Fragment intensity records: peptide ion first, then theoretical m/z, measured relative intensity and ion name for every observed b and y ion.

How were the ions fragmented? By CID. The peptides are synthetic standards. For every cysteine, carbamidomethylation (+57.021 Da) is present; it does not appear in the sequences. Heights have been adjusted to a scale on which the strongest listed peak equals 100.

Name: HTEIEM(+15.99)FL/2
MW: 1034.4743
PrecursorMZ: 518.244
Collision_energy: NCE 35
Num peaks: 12
239.114 1 b2
279.170 32 y2
368.156 1 b3
379.163 9 b6^2
426.206 13 y3
452.697 100 b7^2
481.241 13 b4
555.248 7 y4
610.283 12 b5
757.319 53 b6
797.375 2 y6
904.387 52 b7

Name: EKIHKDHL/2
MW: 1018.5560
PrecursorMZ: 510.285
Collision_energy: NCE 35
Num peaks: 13
258.145 7 b2
269.161 24 y2
325.174 4 y5^2
371.229 19 b3
381.716 7 y6^2
384.188 17 y3
444.738 100 b7^2
445.764 29 y7^2
636.383 11 b5
649.342 38 y5
751.410 14 b6
762.426 33 y6
888.469 1 b7

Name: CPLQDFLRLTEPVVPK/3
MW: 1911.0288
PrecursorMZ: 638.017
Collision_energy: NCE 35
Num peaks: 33
244.166 49 y2
258.091 4 b2
270.181 3 y5^2
343.234 12 y3
371.175 22 b3
499.233 11 b4
515.761 10 b8^2
519.819 18 y9^2
539.355 32 y5
572.303 21 b9^2
576.361 14 y10^2
614.260 35 b5
622.826 17 b10^2
649.895 51 y11^2
668.398 11 y6
687.348 22 b11^2
707.409 69 y12^2
735.874 15 b12^2
761.329 4 b6
769.445 17 y7
771.438 100 y13^2
785.408 42 b13^2
827.980 47 y14^2
834.943 64 b14^2
874.413 4 b7
876.506 28 y15^2
882.529 8 y8
883.469 8 b15^2
1030.514 4 b8
1143.598 6 b9
1244.646 1 b10
1298.783 4 y11
1373.688 10 b11

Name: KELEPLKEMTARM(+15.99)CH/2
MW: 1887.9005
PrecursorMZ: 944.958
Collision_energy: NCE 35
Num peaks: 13
500.271 33 b4
695.325 33 y11^2
710.408 22 b6
791.329 11 y6
816.389 78 y13^2
838.503 33 b7
867.423 78 b14^2
880.910 44 y14^2
922.369 44 y7
967.546 11 b8
1051.412 33 y8
1179.507 11 y9
1389.644 100 y11

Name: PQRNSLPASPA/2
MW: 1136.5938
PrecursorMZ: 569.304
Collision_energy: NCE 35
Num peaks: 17
187.108 37 y2
226.119 3 b2
274.140 17 y3
382.220 2 b3
432.738 4 b8^2
442.230 65 y5
476.254 17 b9^2
496.263 3 b4
520.778 2 y10^2
524.780 19 b10^2
555.314 4 y6
583.295 3 b5
696.379 100 b6
793.432 2 b7
864.469 26 b8
912.490 2 y9
951.501 73 b9

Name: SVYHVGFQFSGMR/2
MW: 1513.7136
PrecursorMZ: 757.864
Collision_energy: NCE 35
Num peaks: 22
363.181 2 y3
450.213 3 y4
459.727 8 b8^2
487.230 18 b4
514.753 2 y9^2
583.282 38 y10^2
586.298 31 b5
597.281 8 y5
643.320 8 b6
664.814 33 y11^2
714.348 4 y12^2
725.340 9 y6
790.388 12 b7
872.408 25 y7
918.447 4 b8
929.430 100 y8
1028.498 41 y9
1065.515 3 b9
1152.547 2 b10
1165.557 8 y10
1328.620 2 y11
1340.609 2 b12

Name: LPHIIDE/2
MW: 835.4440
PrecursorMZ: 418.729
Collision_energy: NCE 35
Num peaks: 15
148.060 34 y1
211.144 4 b2
263.087 98 y2
287.689 3 b5^2
313.661 2 y5^2
345.203 42 b6^2
348.203 9 b3
362.187 27 y6^2
376.171 18 y3
461.287 26 b4
489.255 5 y4
574.371 100 b5
626.314 7 y5
689.398 79 b6
723.367 16 y6

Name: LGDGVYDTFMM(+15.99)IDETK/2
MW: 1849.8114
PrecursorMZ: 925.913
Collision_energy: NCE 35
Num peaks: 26
286.140 2 b3
343.161 3 b4
377.203 7 y3
442.230 17 b5
492.230 19 y4
605.293 20 b6
705.302 3 y11^2
720.320 14 b7
752.349 22 y6
783.347 5 y13^2
821.368 7 b8
840.860 4 y14^2
869.371 7 y15^2
883.390 33 y7
968.436 7 b9
1030.458 26 y8
1099.476 9 b10
1131.506 39 y9
1246.512 57 b11
1359.596 10 b12
1409.596 100 y11
1474.623 8 b13
1508.665 3 y12
1565.686 4 y13
1603.666 9 b14
1704.713 4 b15

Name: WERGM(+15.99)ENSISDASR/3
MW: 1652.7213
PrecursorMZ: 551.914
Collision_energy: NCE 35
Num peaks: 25
175.119 1 y1
262.151 1 y2
316.129 2 b2
324.669 3 y6^2
333.188 7 y3
403.169 2 b6^2
448.215 14 y4
460.190 11 b7^2
472.230 3 b3
489.728 4 y9^2
503.706 22 b8^2
529.252 5 b4
535.247 100 y5
560.248 3 b9^2
603.764 4 b10^2
648.331 20 y6
661.278 6 b11^2
669.807 4 y12^2
676.287 2 b5
734.328 6 y13^2
735.363 13 y7
805.330 4 b6
849.406 2 y8
919.373 4 b7
1006.405 4 b8

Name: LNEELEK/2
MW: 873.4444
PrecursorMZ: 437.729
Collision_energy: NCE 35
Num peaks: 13
147.113 8 y1
228.134 30 b2
259.645 3 y4^2
276.155 22 y2
357.177 5 b3
381.187 3 y6^2
389.239 12 y3
486.219 4 b4
518.282 14 y4
599.304 5 b5
647.325 100 y5
728.346 8 b6
761.368 41 y6